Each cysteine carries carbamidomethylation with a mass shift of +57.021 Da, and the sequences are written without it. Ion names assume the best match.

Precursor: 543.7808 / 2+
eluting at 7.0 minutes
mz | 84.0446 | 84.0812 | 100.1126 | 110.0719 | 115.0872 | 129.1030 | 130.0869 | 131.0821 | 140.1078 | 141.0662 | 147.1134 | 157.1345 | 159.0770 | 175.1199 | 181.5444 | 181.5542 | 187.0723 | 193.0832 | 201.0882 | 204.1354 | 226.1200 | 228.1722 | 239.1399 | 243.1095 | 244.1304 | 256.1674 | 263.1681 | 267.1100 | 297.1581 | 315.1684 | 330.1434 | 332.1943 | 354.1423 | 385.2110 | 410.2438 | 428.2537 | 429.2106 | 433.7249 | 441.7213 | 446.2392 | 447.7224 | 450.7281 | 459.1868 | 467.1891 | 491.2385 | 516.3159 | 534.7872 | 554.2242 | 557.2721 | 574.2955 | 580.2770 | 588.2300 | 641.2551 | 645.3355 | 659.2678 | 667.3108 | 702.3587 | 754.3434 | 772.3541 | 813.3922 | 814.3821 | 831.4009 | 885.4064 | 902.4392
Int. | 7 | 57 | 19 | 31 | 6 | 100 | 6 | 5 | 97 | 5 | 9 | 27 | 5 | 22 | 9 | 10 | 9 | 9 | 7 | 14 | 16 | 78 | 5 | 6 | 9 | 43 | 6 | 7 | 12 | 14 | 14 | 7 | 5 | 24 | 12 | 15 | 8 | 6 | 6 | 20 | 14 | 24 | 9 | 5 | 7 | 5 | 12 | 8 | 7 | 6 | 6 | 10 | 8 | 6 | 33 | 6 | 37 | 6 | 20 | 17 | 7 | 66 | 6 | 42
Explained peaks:
ion	m/z
imm. E-H2O	84.04
imm. K-NH3	84.08
y1-H2O	129.10
y1-NH3	130.09
y1	147.11
a1	157.13
y2	204.14
a2	228.17
b2-NH3	239.14
b2	256.17
y3-NH3	315.17
y3	332.19
b3	385.21
y4-NH3	429.21
y4	446.24
y5-NH3	557.27
y5	574.30
y6	645.34
y7	702.36
y8-H2O	813.39
y8-NH3	814.38
y8	831.40
y9-NH3	885.41
y9	902.44
Hits:
  K[+56.0262]AEGAQNQGK, probability 85%
Molecular formula: C44H75N15O17 | Calculated mass: 1085.5465 Da | Mass error: +0.5 ppm | Intensity explained: 54% | Bond coverage: 9 of 9 | Protein match: Ribosome-binding protein 1 (RRBP1, Q9P2E9) | Precursor neutral mass: 1085.547 Da

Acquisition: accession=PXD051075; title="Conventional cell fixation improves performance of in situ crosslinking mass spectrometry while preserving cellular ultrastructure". Species listed for the study: Escherichia coli and Homo sapiens. Sample details: strain: A549; material: cells; treatment: 4% formaldehyde fixation; dose: 1 mM labeling reagent; time: 30 min labeling; medium: Ham's F-12K with 10% FBS. The proteins were cleaved with trypsin. MS2 spectra: HCD, acquired on Orbitrap Eclipse.